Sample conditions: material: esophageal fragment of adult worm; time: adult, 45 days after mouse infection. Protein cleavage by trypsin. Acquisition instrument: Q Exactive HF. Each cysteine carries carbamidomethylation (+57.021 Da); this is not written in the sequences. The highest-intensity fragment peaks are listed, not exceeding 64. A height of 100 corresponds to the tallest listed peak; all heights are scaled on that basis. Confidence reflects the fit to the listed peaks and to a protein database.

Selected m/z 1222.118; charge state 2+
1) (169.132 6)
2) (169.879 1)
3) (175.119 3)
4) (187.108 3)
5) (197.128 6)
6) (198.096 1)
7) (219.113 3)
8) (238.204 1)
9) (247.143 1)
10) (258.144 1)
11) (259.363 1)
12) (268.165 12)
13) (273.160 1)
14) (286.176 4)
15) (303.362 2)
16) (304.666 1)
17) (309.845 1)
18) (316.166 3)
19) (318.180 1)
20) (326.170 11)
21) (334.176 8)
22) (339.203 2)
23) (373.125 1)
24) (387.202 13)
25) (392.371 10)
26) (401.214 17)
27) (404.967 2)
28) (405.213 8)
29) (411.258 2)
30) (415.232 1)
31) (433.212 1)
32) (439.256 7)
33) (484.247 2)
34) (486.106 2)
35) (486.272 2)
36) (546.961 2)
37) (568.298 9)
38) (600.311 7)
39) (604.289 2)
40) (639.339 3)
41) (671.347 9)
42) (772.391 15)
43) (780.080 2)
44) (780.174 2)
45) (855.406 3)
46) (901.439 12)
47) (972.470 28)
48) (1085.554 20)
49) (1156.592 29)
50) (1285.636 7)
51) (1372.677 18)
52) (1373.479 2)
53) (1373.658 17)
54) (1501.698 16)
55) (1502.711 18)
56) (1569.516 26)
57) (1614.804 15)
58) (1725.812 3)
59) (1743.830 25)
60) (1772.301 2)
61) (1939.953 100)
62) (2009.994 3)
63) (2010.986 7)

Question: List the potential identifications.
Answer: VSVFAPVELESEALAETAAQPER
Est. probability: 99%

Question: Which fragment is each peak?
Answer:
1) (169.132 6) int(PV-28)
2) (169.879 1) n/a
3) (175.119 3) y1
4) (187.108 3) b2
5) (197.128 6) int(PV)
6) (198.096 1) n/a
7) (219.113 3) int(FA)
8) (238.204 1) n/a
9) (247.143 1) int(VF)
10) (258.144 1) n/a
11) (259.363 1) n/a
12) (268.165 12) b3-18
13) (273.160 1) n/a
14) (286.176 4) b3
15) (303.362 2) n/a
16) (304.666 1) n/a
17) (309.845 1) n/a
18) (316.166 3) int(FAP)
19) (318.180 1) int(VFA)
20) (326.170 11) int(PVE)
21) (334.176 8) int(SVF)
22) (339.203 2) n/a
23) (373.125 1) n/a
24) (387.202 13) n/a
25) (392.371 10) n/a
26) (401.214 17) y3
27) (404.967 2) n/a
28) (405.213 8) int(SVFA)
29) (411.258 2) n/a
30) (415.232 1) b4-18
31) (433.212 1) n/a
32) (439.256 7) int(PVEL)
33) (484.247 2) n/a
34) (486.106 2) n/a
35) (486.272 2) b5-18
36) (546.961 2) n/a
37) (568.298 9) int(PVELE)
38) (600.311 7) y5
39) (604.289 2) n/a
40) (639.339 3) n/a
41) (671.347 9) y6
42) (772.391 15) y7
43) (780.080 2) n/a
44) (780.174 2) n/a
45) (855.406 3) n/a
46) (901.439 12) y8
47) (972.470 28) y9
48) (1085.554 20) y10
49) (1156.592 29) y11
50) (1285.636 7) y12
51) (1372.677 18) y13
52) (1373.479 2) n/a
53) (1373.658 17) n/a
54) (1501.698 16) y14
55) (1502.711 18) y14 M+1
56) (1569.516 26) n/a
57) (1614.804 15) y15
58) (1725.812 3) y16-18
59) (1743.830 25) y16
60) (1772.301 2) n/a
61) (1939.953 100) y18
62) (2009.994 3) n/a
63) (2010.986 7) y19